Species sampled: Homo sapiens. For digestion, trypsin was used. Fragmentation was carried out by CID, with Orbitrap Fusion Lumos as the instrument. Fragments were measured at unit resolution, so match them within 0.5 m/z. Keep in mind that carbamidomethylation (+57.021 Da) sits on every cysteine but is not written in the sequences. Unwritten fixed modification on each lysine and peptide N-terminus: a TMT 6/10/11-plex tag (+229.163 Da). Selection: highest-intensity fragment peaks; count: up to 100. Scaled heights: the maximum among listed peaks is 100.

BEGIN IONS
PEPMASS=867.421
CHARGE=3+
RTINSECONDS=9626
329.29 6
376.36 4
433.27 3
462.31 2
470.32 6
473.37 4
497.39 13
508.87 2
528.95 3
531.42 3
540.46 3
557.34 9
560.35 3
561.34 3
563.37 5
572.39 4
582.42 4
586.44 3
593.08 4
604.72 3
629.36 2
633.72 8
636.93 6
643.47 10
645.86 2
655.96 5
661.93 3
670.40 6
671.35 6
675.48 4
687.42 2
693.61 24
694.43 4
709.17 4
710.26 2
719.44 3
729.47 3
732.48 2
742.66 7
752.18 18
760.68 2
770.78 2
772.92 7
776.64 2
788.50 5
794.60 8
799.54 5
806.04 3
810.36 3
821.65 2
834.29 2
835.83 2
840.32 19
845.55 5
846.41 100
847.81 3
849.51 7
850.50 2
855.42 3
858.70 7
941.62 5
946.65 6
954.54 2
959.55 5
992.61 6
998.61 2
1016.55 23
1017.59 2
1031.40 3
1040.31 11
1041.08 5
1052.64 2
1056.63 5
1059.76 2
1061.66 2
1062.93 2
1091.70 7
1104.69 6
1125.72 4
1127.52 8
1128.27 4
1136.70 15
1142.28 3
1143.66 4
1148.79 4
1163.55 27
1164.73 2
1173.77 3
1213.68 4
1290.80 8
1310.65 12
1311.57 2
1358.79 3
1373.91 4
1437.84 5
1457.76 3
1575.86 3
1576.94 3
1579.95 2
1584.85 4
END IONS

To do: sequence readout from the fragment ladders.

Charge 3+ and m/z 867.421 put the neutral mass of the precursor at 2599.241 Da.

y series from the C-terminal end, starting value H2O + H+ (19.018):
y ion 470.32: +451.30 = residues not identified by this step
y ion 557.34: +87.02 = S
y ion 670.40: +113.06 = L/I
y ion 799.54: +129.14 = E
y ion 959.55: +160.01 = C(+57.02)
y ion 1016.55: +57.00 = G
y ion 1163.55: +147.00 = F
y ion 1310.65: +147.10 = F
y ion 1457.76: +147.11 = F
From the final y ion to the whole peptide (MH+): 1142.49 = residues not identified by this step

Starting from a proton (1.007), the b series reads from the N-terminus:
b1 329.29: +328.28 = V with the terminal +229.16
b3 497.39: +168.10 = a gap consistent with A + P
b5 693.61: +196.22 = a gap consistent with P + V
b6 794.60: +100.99 = T
b7 941.62: +147.02 = maybe F, or M(+15.99)
b8 1056.63: +115.01 = D
b9 1143.66: +87.03 = S
b10 1290.80: +147.14 = F
b11 1437.84: +147.04 = F
b12 1584.85: +147.01 = F

Combined: V<168.10><196.22>T<147.02>DSFFFGCELS<451.30>. These steps give only the mass of each gap. L stands for leucine or isoleucine, which have the same mass.

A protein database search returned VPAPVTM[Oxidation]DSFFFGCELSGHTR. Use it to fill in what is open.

168.10 = PA (calculated 168.090)
196.22 = PV (calculated 196.121)
147.02 = M[Oxidation] (calculated 147.035)
451.30 = GHTR (calculated 451.229)
Whole peptide: calculated 2599.240 Da, measured 2599.241.

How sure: firm
What each peak is: 1163.55 y10, 693.61 b5, 1016.55 y9, 752.18 y20-H2O³⁺, 1136.70 y20²⁺, 497.39 b3, 1310.65 y11, 557.34 y5, 1127.52 y20-H2O²⁺, 1290.80 b10, 794.60 b6, 772.92 y13²⁺, 329.29 b1, 470.32 y4, 670.40 y6, 959.55 y8, 1056.63 b8, 799.54 y7, 1437.84 b11, 941.62 b7, 655.96 y11²⁺, 1143.66 b9, 1213.68 b20²⁺, 694.43 b5 M+1, 1584.85 b12, 675.48 b5-H2O, 582.42 y10²⁺, 1457.76 y12, 719.44 b11²⁺, 729.47 y12²⁺, 1017.59 y9 M+1, 645.86 b10²⁺, 1052.64 y18²⁺, 954.54 y16²⁺, 1164.73 y10 M+1, 1311.57 y11 M+1